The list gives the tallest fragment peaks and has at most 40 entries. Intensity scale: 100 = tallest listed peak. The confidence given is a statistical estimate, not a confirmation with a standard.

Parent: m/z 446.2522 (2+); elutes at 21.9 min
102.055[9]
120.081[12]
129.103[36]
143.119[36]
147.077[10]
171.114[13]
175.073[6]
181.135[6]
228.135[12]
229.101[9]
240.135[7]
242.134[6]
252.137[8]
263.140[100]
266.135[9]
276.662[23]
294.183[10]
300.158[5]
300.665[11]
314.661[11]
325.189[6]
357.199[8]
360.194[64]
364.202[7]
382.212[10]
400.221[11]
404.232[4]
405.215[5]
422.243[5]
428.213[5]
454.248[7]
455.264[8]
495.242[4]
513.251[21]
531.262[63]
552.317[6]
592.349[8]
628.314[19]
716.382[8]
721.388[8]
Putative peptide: GLEAVQKF (prob. 0.60)
Labelled peaks:
102.055	Imm-E
120.081	Imm-F
143.119	a2
171.114	b2
294.183	y2
300.158	b3
404.232	y3-H2O
405.215	y3-NH3
422.243	y3
592.349	y5
721.388	y6

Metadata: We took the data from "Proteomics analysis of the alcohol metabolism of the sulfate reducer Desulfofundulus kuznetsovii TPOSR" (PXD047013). This sample is of Desulfofundulus sp. TPOSR origin. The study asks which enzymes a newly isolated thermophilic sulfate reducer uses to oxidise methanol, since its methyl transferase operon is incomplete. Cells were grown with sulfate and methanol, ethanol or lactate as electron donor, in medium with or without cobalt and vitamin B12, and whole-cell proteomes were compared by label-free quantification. Experimental condition: strain: TPOSR (DSM 110707); genome: GCF_011393055.1; material: cells; treatment: methanol (20 mM) as electron donor; time: mid-exponential phase. The digest was prepared with trypsin. Fragmentation by HCD; spectra measured on Orbitrap Exploris 480.